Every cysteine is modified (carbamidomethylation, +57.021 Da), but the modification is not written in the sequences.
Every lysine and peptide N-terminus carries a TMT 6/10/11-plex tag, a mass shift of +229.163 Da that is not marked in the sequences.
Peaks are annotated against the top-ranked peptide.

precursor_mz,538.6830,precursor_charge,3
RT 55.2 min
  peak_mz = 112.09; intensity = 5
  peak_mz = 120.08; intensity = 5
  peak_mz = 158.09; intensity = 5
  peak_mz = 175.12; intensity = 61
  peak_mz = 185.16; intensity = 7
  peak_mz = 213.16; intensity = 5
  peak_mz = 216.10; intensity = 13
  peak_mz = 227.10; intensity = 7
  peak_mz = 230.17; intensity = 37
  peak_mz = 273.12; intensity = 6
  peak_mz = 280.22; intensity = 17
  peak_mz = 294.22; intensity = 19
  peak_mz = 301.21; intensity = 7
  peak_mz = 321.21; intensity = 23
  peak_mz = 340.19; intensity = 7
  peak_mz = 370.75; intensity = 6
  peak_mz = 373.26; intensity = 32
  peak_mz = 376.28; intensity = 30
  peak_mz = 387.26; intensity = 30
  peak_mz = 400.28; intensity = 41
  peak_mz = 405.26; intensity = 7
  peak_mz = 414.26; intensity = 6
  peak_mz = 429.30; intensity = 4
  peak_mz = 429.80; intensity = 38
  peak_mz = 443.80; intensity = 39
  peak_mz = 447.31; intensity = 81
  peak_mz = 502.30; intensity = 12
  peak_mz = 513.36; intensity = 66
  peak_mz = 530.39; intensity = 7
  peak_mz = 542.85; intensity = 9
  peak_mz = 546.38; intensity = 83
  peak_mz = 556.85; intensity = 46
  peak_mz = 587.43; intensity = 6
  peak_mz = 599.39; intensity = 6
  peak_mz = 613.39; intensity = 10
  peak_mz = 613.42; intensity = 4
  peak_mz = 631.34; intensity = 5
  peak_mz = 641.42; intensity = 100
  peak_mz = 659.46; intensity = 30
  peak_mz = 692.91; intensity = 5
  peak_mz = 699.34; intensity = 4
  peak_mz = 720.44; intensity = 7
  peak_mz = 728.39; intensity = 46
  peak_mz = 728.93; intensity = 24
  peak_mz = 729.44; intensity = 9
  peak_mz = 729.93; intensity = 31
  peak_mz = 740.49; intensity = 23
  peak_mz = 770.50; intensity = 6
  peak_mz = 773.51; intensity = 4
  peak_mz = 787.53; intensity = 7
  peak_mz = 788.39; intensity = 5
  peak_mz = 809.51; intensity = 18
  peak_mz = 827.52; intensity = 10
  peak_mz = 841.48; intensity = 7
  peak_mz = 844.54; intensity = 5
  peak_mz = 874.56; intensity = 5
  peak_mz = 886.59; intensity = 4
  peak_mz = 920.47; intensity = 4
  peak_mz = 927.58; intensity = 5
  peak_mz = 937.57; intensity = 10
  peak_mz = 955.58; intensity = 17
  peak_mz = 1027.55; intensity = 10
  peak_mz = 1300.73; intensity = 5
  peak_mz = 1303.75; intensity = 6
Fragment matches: {"376.28": "y1", "447.31": "y2", "546.38": "y3", "659.46": "y4", "787.53": "y5", "874.56": "y6", "301.21": "b1", "400.28": "b2", "513.36": "b3", "641.42": "b4", "740.49": "b5", "827.52": "b6", "955.58": "b7", "429.30": "y2-H2O", "770.50": "y5-NH3", "809.51": "b6-H2O", "937.57": "b7-H2O", "613.42": "a4", "927.58": "a7", "185.16": "VI-CO internal", "213.16": "VI internal", "216.10": "SQ internal", "230.17": "cleaved tag"}
Candidate peptides:
* AVIQVSQIVAK	confident
Formula: C68[13C]8H134N16[15N]2O19 | Backbone bonds with an ion: 10 of 10 | Order not fixed by the main ion series: none
Likely co-fragmented peptide: KWLPELVDR (3+, m/z 538.66): y1 175.12, y4 502.30, y5 631.34, y6 728.39, b2 773.51, y7 841.48, b3 886.59, y8 1027.55

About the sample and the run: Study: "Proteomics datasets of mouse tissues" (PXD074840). Sample from Mus musculus. Peptides were produced with trypsin as the protease. Acquisition: HCD on Orbitrap Exploris 240.